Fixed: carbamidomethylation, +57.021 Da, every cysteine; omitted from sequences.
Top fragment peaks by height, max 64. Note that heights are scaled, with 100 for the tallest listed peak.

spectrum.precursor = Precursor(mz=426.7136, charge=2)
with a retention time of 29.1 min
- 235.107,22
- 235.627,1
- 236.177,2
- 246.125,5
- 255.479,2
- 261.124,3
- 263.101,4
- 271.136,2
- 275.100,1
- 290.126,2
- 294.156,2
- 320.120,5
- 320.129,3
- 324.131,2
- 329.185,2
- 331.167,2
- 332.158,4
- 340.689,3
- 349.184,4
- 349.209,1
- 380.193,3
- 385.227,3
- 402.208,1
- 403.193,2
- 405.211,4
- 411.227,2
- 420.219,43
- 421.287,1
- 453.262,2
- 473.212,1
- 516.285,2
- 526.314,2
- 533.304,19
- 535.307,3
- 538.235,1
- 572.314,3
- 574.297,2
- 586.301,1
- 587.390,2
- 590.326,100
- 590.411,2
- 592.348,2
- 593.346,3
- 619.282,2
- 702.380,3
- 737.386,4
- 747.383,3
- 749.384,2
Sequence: DFGIASSR
Estimated confidence: near certain, 99%
Lower-ranked matches: none close
PTMs: none
Molecular formula: C36H57N11O13
Calculated mass: 851.4137 Da
Share of listed intensity explained: 74%
Bond coverage: 5 of 7
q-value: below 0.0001
Ion assignments:
349.184 y3 +SSR
420.219 y4 +A
533.304 y5 +I
590.326 y6 +G
737.386 y7 +F
263.101 b2 +DF
320.120 b3 +G
331.167 y3-H2O
332.158 y3-NH3
402.208 y4-H2O
403.193 y4-NH3
516.285 y5-NH3
572.314 y6-H2O
235.107 a2

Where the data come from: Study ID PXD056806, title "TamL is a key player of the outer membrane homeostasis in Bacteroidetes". Sample organism: Flavobacterium johnsoniae. Sample conditions: medium: CYE medium. Digestion: trypsin. Spectra were acquired on timsTOF Pro.